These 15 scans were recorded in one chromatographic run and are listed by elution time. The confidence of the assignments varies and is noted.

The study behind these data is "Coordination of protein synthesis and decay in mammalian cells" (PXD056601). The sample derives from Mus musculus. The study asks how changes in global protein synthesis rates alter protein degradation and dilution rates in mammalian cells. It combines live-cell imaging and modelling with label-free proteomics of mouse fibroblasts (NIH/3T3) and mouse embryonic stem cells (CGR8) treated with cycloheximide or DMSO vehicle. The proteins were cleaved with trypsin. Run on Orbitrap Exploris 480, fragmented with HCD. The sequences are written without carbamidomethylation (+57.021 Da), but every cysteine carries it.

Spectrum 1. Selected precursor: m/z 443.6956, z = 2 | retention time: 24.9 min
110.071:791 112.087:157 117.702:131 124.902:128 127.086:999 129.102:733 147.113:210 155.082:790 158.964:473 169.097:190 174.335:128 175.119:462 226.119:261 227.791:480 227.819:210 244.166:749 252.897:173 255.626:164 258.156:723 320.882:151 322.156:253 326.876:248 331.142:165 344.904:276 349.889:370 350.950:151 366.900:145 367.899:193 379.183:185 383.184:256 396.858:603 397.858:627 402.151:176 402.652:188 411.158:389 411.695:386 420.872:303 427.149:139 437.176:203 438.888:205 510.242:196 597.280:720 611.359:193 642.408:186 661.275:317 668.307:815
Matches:
#1 GPASHDM[Oxidation]R | 98%
Interpreted peaks:
110.071 791 H immonium
112.087 157 R-17 immonium
117.702 131 n/a
124.902 128 n/a
127.086 999 a2
129.102 733 n/a
147.113 210 n/a
155.082 790 b2
158.964 473 n/a
169.097 190 n/a
174.335 128 n/a
175.119 462 y1
226.119 261 b3
227.791 480 n/a
227.819 210 n/a
244.166 749 n/a
252.897 173 n/a
255.626 164 n/a
258.156 723 y2-64
320.882 151 n/a
322.156 253 y2
326.876 248 n/a
331.142 165 y5^2
344.904 276 n/a
349.889 370 n/a
350.950 151 n/a
366.900 145 n/a
367.899 193 n/a
379.183 185 n/a
383.184 256 n/a
396.858 603 n/a
397.858 627 n/a
402.151 176 n/a
402.652 188 n/a
411.158 389 n/a
411.695 386 precursor-64^2
420.872 303 n/a
427.149 139 n/a
437.176 203 y3
438.888 205 n/a
510.242 196 y4-64
597.280 720 n/a
611.359 193 n/a
642.408 186 n/a
661.275 317 y5
668.307 815 n/a

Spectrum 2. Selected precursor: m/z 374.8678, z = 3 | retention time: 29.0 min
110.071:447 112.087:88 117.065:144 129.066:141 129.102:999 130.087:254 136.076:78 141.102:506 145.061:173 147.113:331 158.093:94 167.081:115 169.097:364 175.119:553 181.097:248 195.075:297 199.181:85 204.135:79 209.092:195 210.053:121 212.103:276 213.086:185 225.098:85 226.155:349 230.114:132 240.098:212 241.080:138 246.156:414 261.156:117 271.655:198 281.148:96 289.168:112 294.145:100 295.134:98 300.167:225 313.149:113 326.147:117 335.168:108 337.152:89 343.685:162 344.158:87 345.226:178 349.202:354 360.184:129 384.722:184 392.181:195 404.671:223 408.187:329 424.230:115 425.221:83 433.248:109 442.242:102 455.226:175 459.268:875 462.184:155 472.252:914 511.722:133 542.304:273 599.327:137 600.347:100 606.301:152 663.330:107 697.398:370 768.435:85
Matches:
#1 QEPAPKPNNK | 99%
Interpreted peaks:
110.071 447 n/a
112.087 88 n/a
117.065 144 n/a
129.066 141 n/a
129.102 999 y1-18
130.087 254 y1-17
136.076 78 n/a
141.102 506 n/a
145.061 173 n/a
147.113 331 y1
158.093 94 n/a
167.081 115 n/a
169.097 364 n/a
175.119 553 n/a
181.097 248 n/a
195.075 297 n/a
199.181 85 n/a
204.135 79 n/a
209.092 195 n/a
210.053 121 n/a
212.103 276 n/a
213.086 185 n/a
225.098 85 n/a
226.155 349 n/a
230.114 132 a2
240.098 212 b2-18
241.080 138 b2-17
246.156 414 n/a
261.156 117 y2
271.655 198 n/a
281.148 96 n/a
289.168 112 y8^3
294.145 100 n/a
295.134 98 n/a
300.167 225 n/a
313.149 113 n/a
326.147 117 internal PNN
335.168 108 n/a
337.152 89 b3-18
343.685 162 n/a
344.158 87 n/a
345.226 178 n/a
349.202 354 y6^2
360.184 129 n/a
384.722 184 y7^2
392.181 195 n/a
404.671 223 n/a
408.187 329 b4-18
424.230 115 n/a
425.221 83 n/a
433.248 109 y8^2
442.242 102 n/a
455.226 175 y4-17
459.268 875 n/a
462.184 155 n/a
472.252 914 y4
511.722 133 n/a
542.304 273 n/a
599.327 137 n/a
600.347 100 y5
606.301 152 n/a
663.330 107 n/a
697.398 370 y6
768.435 85 y7

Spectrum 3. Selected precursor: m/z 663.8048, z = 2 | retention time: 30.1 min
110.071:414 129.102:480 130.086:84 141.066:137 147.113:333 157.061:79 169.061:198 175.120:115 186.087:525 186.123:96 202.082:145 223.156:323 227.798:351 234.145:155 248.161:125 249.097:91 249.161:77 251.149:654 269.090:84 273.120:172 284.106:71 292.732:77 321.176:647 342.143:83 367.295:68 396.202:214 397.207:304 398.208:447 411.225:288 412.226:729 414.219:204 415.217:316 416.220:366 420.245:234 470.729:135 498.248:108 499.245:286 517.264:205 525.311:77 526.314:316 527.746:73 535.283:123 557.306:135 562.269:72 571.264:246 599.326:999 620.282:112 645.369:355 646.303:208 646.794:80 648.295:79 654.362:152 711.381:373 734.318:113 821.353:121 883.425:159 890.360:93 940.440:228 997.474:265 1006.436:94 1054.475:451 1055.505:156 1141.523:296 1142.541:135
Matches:
#1 ANSGGGGDGPHVSSK | 99%
Interpreted peaks:
110.071 414 H immonium
129.102 480 y1-18
130.086 84 y1-17
141.066 137 n/a
147.113 333 y1
157.061 79 n/a
169.061 198 b2-17
175.120 115 n/a
186.087 525 b2
186.123 96 n/a
202.082 145 internal SGG
223.156 323 n/a
227.798 351 n/a
234.145 155 y2
248.161 125 n/a
249.097 91 n/a
249.161 77 n/a
251.149 654 n/a
269.090 84 n/a
273.120 172 b3
284.106 71 n/a
292.732 77 n/a
321.176 647 y3
342.143 83 n/a
367.295 68 n/a
396.202 214 n/a
397.207 304 n/a
398.208 447 n/a
411.225 288 n/a
412.226 729 n/a
414.219 204 n/a
415.217 316 n/a
416.220 366 n/a
420.245 234 y4
470.729 135 y10^2
498.248 108 n/a
499.245 286 y11^2
517.264 205 n/a
525.311 77 n/a
526.314 316 n/a
527.746 73 y12^2
535.283 123 n/a
557.306 135 y5
562.269 72 y13-18^2
571.264 246 y13^2
599.326 999 n/a
620.282 112 n/a
645.369 355 n/a
646.303 208 n/a
646.794 80 n/a
648.295 79 n/a
654.362 152 y6
711.381 373 y7
734.318 113 n/a
821.353 121 n/a
883.425 159 y9
890.360 93 n/a
940.440 228 y10
997.474 265 y11
1006.436 94 b12
1054.475 451 n/a
1055.505 156 n/a
1141.523 296 y13
1142.541 135 n/a

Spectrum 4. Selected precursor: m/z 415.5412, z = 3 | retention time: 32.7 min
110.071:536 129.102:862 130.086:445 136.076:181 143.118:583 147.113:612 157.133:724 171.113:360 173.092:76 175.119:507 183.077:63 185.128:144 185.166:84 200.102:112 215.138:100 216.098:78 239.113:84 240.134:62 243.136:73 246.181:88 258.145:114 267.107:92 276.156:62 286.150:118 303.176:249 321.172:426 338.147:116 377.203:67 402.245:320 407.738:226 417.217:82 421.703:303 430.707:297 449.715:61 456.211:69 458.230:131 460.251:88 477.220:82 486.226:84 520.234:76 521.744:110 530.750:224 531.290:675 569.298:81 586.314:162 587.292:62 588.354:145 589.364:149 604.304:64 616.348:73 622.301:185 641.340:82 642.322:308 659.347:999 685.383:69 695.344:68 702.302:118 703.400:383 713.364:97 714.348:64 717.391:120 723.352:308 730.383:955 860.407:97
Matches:
#1 ALAEHTSSATEK | 99%
Interpreted peaks:
110.071 536 H immonium
129.102 862 y1-18
130.086 445 y1-17
136.076 181 n/a
143.118 583 n/a
147.113 612 y1
157.133 724 a2
171.113 360 n/a
173.092 76 n/a
175.119 507 n/a
183.077 63 n/a
185.128 144 b2
185.166 84 n/a
200.102 112 n/a
215.138 100 n/a
216.098 78 n/a
239.113 84 n/a
240.134 62 n/a
243.136 73 n/a
246.181 88 n/a
258.145 114 y2-18
267.107 92 n/a
276.156 62 y2
286.150 118 n/a
303.176 249 n/a
321.172 426 n/a
338.147 116 internal AEH
377.203 67 y3
402.245 320 n/a
407.738 226 n/a
417.217 82 n/a
421.703 303 y8-18^2
430.707 297 y8^2
449.715 61 n/a
456.211 69 n/a
458.230 131 n/a
460.251 88 n/a
477.220 82 n/a
486.226 84 y9-18^2
520.234 76 n/a
521.744 110 y10-18^2
530.750 224 y10^2
531.290 675 n/a
569.298 81 n/a
586.314 162 n/a
587.292 62 y11^2
588.354 145 n/a
589.364 149 n/a
604.304 64 n/a
616.348 73 n/a
622.301 185 y6
641.340 82 n/a
642.322 308 n/a
659.347 999 n/a
685.383 69 n/a
695.344 68 n/a
702.302 118 n/a
703.400 383 n/a
713.364 97 n/a
714.348 64 n/a
717.391 120 n/a
723.352 308 y7
730.383 955 n/a
860.407 97 y8
Likely co-fragmented peptide: VAQEVQR [z=2] - b2 171.11, y1 175.12, y2 303.18, y3 402.25, y4 531.29, y5 659.35, y6 730.38

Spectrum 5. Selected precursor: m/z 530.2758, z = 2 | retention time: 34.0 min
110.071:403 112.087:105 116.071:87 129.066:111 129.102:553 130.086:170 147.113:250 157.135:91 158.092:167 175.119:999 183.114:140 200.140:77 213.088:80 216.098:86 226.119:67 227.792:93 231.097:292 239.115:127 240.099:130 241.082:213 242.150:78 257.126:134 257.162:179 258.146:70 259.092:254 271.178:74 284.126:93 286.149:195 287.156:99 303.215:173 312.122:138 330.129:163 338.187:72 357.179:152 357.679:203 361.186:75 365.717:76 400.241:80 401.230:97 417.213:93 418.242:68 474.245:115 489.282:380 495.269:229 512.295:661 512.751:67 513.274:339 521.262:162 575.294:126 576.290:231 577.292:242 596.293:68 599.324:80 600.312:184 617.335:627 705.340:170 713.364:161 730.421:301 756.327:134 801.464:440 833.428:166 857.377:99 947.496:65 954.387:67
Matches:
#1 EEALQADRK | 99%
Interpreted peaks:
110.071 403 n/a
112.087 105 R-17 immonium
116.071 87 n/a
129.066 111 n/a
129.102 553 y1-18
130.086 170 y1-17
147.113 250 y1
157.135 91 n/a
158.092 167 n/a
175.119 999 n/a
183.114 140 n/a
200.140 77 n/a
213.088 80 n/a
216.098 86 n/a
226.119 67 n/a
227.792 93 n/a
231.097 292 a2
239.115 127 n/a
240.099 130 n/a
241.082 213 b2-18
242.150 78 n/a
257.126 134 n/a
257.162 179 n/a
258.146 70 n/a
259.092 254 b2
271.178 74 n/a
284.126 93 n/a
286.149 195 n/a
287.156 99 n/a
303.215 173 y2
312.122 138 b3-18
330.129 163 b3
338.187 72 n/a
357.179 152 n/a
357.679 203 n/a
361.186 75 n/a
365.717 76 y6^2
400.241 80 n/a
401.230 97 y7^2
417.213 93 n/a
418.242 68 y3
474.245 115 n/a
489.282 380 y4
495.269 229 n/a
512.295 661 n/a
512.751 67 n/a
513.274 339 n/a
521.262 162 precursor-18^2
575.294 126 n/a
576.290 231 n/a
577.292 242 n/a
596.293 68 n/a
599.324 80 y5-18
600.312 184 y5-17
617.335 627 y5
705.340 170 n/a
713.364 161 n/a
730.421 301 y6
756.327 134 n/a
801.464 440 y7
833.428 166 n/a
857.377 99 n/a
947.496 65 n/a
954.387 67 n/a

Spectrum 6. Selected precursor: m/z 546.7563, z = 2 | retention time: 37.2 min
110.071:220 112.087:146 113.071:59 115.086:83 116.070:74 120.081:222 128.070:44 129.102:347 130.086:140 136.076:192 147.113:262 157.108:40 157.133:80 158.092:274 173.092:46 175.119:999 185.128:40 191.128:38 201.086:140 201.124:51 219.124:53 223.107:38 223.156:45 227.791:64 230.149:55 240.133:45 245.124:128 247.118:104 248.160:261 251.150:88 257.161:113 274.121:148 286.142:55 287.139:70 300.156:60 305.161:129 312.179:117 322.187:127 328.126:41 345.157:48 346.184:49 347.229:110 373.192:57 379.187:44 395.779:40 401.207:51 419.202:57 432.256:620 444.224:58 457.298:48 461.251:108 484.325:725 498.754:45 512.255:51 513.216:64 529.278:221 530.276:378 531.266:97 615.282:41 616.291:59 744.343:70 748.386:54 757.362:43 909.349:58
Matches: none found

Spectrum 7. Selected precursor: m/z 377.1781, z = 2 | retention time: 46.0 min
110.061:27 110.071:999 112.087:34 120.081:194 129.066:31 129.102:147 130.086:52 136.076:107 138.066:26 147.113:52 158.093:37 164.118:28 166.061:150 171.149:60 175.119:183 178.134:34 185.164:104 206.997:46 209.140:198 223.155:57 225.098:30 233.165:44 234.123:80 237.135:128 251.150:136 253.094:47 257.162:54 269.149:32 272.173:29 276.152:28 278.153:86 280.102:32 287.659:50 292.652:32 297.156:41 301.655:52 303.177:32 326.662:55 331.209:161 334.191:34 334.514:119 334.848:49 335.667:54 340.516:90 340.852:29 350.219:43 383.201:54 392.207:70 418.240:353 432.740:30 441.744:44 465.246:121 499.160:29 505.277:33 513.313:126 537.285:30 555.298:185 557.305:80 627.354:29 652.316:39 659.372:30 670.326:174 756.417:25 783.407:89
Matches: not identified

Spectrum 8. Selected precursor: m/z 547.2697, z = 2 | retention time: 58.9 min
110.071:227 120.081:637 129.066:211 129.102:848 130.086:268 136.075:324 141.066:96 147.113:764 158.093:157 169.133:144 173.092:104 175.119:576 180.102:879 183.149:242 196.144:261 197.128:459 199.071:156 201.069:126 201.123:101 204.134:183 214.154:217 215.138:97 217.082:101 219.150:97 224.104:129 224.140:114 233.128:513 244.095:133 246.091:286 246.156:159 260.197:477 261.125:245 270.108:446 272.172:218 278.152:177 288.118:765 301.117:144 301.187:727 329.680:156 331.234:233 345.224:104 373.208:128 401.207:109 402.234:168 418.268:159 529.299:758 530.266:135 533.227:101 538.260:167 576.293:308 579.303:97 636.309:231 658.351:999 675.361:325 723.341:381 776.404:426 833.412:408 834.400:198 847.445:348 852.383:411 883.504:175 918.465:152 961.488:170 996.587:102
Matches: no reliable match

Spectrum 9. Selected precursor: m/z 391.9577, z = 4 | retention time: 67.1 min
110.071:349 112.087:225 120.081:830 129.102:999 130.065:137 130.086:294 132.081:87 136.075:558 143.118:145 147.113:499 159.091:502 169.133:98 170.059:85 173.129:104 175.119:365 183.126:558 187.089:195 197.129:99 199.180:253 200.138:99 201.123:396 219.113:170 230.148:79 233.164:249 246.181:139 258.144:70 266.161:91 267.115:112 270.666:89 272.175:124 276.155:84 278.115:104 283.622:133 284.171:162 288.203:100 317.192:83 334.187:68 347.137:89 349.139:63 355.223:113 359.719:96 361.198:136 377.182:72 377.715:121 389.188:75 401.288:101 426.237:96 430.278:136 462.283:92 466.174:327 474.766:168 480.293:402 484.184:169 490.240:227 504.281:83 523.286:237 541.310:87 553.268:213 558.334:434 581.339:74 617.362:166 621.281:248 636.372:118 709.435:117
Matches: unknown

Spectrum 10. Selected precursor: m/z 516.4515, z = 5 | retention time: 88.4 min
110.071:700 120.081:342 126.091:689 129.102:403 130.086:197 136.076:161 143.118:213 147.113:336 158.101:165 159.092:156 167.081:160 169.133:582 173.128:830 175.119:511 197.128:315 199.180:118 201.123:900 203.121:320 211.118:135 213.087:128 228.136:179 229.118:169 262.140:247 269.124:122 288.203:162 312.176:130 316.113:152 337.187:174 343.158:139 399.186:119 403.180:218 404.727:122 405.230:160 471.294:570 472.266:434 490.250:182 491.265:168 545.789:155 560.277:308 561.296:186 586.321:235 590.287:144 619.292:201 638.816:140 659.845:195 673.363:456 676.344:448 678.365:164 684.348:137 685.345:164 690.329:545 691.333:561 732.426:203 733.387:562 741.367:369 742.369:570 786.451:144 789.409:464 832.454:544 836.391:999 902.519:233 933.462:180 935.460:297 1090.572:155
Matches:
#1 MVADHLQFLHSECHSIIQQER | 60%
Interpreted peaks:
110.071 700 H immonium
120.081 342 F immonium
126.091 689 n/a
129.102 403 n/a
130.086 197 n/a
136.076 161 n/a
143.118 213 n/a
147.113 336 n/a
158.101 165 n/a
159.092 156 n/a
167.081 160 n/a
169.133 582 n/a
173.128 830 n/a
175.119 511 y1
197.128 315 n/a
199.180 118 n/a
201.123 900 n/a
203.121 320 a2
211.118 135 n/a
213.087 128 n/a
228.136 179 n/a
229.118 169 n/a
262.140 247 n/a
269.124 122 n/a
288.203 162 n/a
312.176 130 n/a
316.113 152 n/a
337.187 174 y5^2
343.158 139 n/a
399.186 119 n/a
403.180 218 n/a
404.727 122 n/a
405.230 160 n/a
471.294 570 n/a
472.266 434 n/a
490.250 182 n/a
491.265 168 n/a
545.789 155 n/a
560.277 308 y4
561.296 186 n/a
586.321 235 n/a
590.287 144 n/a
619.292 201 n/a
638.816 140 n/a
659.845 195 n/a
673.363 456 y5
676.344 448 n/a
678.365 164 n/a
684.348 137 n/a
685.345 164 n/a
690.329 545 n/a
691.333 561 n/a
732.426 203 n/a
733.387 562 n/a
741.367 369 n/a
742.369 570 n/a
786.451 144 y6
789.409 464 n/a
832.454 544 n/a
836.391 999 n/a
902.519 233 n/a
933.462 180 n/a
935.460 297 n/a
1090.572 155 n/a
Likely co-fragmented peptide: ARPFPDGLAEDIDK [z=3] - y1 147.11, y2 262.14, b4 472.27, y4 490.25, y5 619.29, b6 684.35, y6 690.33, b7 741.37

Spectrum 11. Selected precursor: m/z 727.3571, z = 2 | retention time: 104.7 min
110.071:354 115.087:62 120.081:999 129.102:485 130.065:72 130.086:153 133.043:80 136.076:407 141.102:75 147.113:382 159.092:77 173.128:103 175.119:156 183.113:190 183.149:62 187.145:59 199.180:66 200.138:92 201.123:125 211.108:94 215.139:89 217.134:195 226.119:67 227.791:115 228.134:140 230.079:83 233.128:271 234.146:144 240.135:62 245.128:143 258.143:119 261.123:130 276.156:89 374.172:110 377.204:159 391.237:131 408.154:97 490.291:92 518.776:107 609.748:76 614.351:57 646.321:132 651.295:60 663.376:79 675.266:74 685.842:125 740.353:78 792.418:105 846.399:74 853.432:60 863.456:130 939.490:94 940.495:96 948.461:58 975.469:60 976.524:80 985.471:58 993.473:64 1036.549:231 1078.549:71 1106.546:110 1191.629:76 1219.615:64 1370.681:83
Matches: no reliable match

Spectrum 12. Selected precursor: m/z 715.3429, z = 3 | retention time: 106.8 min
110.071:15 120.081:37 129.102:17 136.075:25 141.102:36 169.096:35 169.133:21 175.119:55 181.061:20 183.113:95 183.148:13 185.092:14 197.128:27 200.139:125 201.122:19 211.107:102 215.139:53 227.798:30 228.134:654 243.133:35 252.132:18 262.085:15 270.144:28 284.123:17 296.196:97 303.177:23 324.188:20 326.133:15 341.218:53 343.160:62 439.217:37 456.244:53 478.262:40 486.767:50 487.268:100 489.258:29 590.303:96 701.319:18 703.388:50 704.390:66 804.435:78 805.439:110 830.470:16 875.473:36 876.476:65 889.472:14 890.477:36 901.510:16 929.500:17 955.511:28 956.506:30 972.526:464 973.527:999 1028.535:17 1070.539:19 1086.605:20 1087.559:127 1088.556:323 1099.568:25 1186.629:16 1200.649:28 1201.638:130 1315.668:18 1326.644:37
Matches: none found
Several fragments fit a peptide of similar m/z: LNIDPATITWQR [z=2] - y1 175.12, b2 228.13, y2 303.18, b3 341.22, b4 456.24, y3 489.26, y4 590.30, y5 703.39, y6 804.44, y7 875.47, y8 972.53, y9 1087.56

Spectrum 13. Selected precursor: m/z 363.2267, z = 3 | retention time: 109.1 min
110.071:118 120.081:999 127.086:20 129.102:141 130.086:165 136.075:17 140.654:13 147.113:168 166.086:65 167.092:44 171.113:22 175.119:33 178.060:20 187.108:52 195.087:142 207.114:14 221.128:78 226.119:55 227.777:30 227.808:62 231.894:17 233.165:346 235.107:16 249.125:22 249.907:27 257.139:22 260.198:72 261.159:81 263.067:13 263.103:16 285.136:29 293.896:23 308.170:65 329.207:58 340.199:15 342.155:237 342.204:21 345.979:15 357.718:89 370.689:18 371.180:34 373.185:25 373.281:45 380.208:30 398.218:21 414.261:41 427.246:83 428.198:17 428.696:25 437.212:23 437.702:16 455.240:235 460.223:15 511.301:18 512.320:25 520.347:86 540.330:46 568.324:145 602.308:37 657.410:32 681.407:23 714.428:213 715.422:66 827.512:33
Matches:
#1 LFIGHFLLK | 99%
Interpreted peaks:
110.071 118 H immonium
120.081 999 F immonium
127.086 20 n/a
129.102 141 y1-18
130.086 165 y1-17
136.075 17 n/a
140.654 13 n/a
147.113 168 y1
166.086 65 n/a
167.092 44 internal GH-28
171.113 22 internal IG
175.119 33 n/a
178.060 20 n/a
187.108 52 n/a
195.087 142 internal GH
207.114 14 n/a
221.128 78 n/a
226.119 55 n/a
227.777 30 n/a
227.808 62 n/a
231.894 17 n/a
233.165 346 a2
235.107 16 n/a
249.125 22 n/a
249.907 27 n/a
257.139 22 internal HF-28
260.198 72 y2
261.159 81 b2
263.067 13 n/a
263.103 16 n/a
285.136 29 internal HF
293.896 23 n/a
308.170 65 internal IGH
329.207 58 y5^2
340.199 15 n/a
342.155 237 internal GHF
342.204 21 n/a
345.979 15 n/a
357.718 89 y6^2
370.689 18 n/a
371.180 34 n/a
373.185 25 n/a
373.281 45 y3
380.208 30 n/a
398.218 21 internal HFL
414.261 41 y7^2
427.246 83 n/a
428.198 17 n/a
428.696 25 n/a
437.212 23 n/a
437.702 16 n/a
455.240 235 internal FIGH
460.223 15 n/a
511.301 18 internal HFLL
512.320 25 n/a
520.347 86 y4
540.330 46 a5
568.324 145 b5
602.308 37 n/a
657.410 32 y5
681.407 23 n/a
714.428 213 y6
715.422 66 n/a
827.512 33 y7

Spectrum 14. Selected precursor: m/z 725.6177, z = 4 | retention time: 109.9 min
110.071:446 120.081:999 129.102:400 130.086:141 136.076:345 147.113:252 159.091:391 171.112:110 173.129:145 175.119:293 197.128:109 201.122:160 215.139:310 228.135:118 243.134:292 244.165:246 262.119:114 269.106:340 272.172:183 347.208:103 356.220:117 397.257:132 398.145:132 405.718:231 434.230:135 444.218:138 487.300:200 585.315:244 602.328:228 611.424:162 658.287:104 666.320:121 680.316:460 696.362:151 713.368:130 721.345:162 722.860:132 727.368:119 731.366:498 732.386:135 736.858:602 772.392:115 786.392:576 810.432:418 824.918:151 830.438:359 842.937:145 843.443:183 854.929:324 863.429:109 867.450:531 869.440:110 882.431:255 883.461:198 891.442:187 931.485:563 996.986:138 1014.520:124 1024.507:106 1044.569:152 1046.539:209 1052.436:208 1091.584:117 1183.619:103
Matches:
#1 MHEQQFNHPPLLVLNSFGPQGMHIK | 99%
Interpreted peaks:
110.071 446 H immonium
120.081 999 F immonium
129.102 400 y1-18
130.086 141 y1-17
136.076 345 n/a
147.113 252 y1
159.091 391 n/a
171.112 110 n/a
173.129 145 n/a
175.119 293 n/a
197.128 109 n/a
201.122 160 n/a
215.139 310 n/a
228.135 118 internal LN
243.134 292 n/a
244.165 246 n/a
262.119 114 internal FN
269.106 340 b2
272.172 183 n/a
347.208 103 n/a
356.220 117 n/a
397.257 132 y3
398.145 132 b3
405.718 231 y7^2
434.230 135 y8^2
444.218 138 n/a
487.300 200 n/a
585.315 244 y5
602.328 228 n/a
611.424 162 n/a
658.287 104 n/a
666.320 121 n/a
680.316 460 b11^2
696.362 151 n/a
713.368 130 y6
721.345 162 n/a
722.860 132 n/a
727.368 119 n/a
731.366 498 n/a
732.386 135 n/a
736.858 602 b12^2
772.392 115 b20^3
786.392 576 b13^2
810.432 418 y7
824.918 151 n/a
830.438 359 n/a
842.937 145 b14^2
843.443 183 b14^2 M+1
854.929 324 n/a
863.429 109 n/a
867.450 531 y8
869.440 110 n/a
882.431 255 n/a
883.461 198 n/a
891.442 187 b15-17^2
931.485 563 n/a
996.986 138 n/a
1014.520 124 y9
1024.507 106 n/a
1044.569 152 n/a
1046.539 209 n/a
1052.436 208 b8
1091.584 117 n/a
1183.619 103 n/a
Likely co-fragmented peptide: WNTDNTLGTEITVEDQLAR [z=3] - y1 175.12, y4 487.30, y5 602.33, y6 731.37, y7 830.44, y8 931.49, y9 1044.57

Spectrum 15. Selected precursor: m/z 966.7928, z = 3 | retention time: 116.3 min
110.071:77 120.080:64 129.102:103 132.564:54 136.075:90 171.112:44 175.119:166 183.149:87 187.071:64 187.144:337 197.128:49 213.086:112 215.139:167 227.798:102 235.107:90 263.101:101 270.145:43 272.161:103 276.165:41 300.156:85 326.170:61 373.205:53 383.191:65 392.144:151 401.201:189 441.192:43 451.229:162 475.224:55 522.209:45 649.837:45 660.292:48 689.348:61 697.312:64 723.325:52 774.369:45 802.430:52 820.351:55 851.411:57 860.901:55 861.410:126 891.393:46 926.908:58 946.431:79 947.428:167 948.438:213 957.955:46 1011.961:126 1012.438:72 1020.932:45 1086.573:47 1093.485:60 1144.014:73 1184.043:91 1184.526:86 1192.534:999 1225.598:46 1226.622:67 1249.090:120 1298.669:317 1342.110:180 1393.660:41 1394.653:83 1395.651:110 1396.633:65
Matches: unidentified